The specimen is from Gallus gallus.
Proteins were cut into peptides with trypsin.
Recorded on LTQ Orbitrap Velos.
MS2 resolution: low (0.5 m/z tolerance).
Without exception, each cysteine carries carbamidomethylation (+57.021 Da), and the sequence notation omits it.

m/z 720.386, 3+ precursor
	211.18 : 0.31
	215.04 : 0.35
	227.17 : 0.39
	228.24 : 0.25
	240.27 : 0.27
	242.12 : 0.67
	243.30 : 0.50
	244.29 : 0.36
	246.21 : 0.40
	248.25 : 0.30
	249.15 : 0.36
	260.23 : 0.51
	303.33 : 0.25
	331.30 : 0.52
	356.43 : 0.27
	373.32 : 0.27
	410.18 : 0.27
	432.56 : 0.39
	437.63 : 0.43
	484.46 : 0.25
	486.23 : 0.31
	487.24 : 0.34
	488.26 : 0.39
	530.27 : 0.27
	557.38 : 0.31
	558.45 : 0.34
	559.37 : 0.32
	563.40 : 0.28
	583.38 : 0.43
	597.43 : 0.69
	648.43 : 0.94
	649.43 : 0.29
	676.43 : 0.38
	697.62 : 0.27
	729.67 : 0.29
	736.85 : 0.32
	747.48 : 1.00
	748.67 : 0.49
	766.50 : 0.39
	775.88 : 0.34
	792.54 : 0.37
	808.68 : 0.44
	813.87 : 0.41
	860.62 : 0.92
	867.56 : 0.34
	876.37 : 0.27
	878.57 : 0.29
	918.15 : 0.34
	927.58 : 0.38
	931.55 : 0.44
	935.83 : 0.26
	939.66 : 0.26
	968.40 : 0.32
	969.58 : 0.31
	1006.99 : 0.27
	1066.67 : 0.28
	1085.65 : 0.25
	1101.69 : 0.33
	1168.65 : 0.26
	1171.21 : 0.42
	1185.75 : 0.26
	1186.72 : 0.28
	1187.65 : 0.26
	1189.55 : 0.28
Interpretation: STAIDPVADVSTAALVDTTAIK
Posterior probability: 90%
Calculated mass: 2158.1369 Da | Bond coverage: 10 of 21 | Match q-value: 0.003 | Measured neutral mass: 2158.136 Da | Residues the ladder does not order: S1-I4, P6-A13
Peak assignments:
ion	m/z
y2	260.23
y3	331.30
b4	373.32
b5	488.26
y6	648.43
y6 13C	649.43
y15-18^2	729.67
y7	747.48
y7 13C	748.67
b17^2	813.87
y8	860.62
y9	931.55
b21^2	1006.99
y11-18	1085.65